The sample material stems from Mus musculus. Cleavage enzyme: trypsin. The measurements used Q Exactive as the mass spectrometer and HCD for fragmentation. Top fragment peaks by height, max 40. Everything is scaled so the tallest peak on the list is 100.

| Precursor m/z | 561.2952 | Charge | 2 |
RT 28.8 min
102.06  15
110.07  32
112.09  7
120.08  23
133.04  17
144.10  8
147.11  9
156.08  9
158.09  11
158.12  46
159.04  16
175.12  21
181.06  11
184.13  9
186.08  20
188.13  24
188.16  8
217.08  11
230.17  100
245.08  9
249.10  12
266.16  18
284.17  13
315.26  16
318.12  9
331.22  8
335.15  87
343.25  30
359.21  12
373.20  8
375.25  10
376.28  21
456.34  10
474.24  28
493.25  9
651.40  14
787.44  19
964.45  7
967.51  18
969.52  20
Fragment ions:
m/z 102.06: immonium E
m/z 112.09: immonium R-NH3
m/z 133.04: immonium C(cam)
m/z 158.09: y(1)-NH3
m/z 175.12: y(1)
m/z 230.17: tag ion
m/z 315.26: a(1)
m/z 318.12: y(2)-NH3
m/z 335.15: y(2)
m/z 343.25: b(1)
m/z 456.34: b(2)
m/z 787.44: b(5)
Best match: [+229.1629]-IISEDC[+57.0215]R (95%)
Mods: a TMT 6/10/11-plex tag on the N-terminus and carbamidomethylation on C6; Molecular formula: C43[13C]4H81N12[15N]O16S; Calculated monoisotopic mass: 1120.5749 Da; Intensity explained: 44%; Cleavages seen: 4 of 6; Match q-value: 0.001; Protein match: 7-methylguanosine phosphate-specific 5'-nucleotidase (Nt5c3b, Q3UFY7); Observed mass: 1120.576 Da